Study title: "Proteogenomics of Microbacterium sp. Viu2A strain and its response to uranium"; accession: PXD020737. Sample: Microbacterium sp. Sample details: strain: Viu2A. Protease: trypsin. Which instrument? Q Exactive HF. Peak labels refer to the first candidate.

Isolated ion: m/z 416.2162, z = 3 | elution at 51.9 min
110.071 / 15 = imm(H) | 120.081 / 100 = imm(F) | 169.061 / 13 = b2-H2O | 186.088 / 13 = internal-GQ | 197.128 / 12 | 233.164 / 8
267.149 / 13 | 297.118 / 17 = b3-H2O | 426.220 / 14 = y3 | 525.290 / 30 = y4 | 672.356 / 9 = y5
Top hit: EGQIFFVHNR
Est. probability: 90%
PTMs: none
Theoretical neutral mass: 1245.6255 Da
Error: +1.1 ppm
Matched intensity: 87%
Neutral mass: 1245.627 Da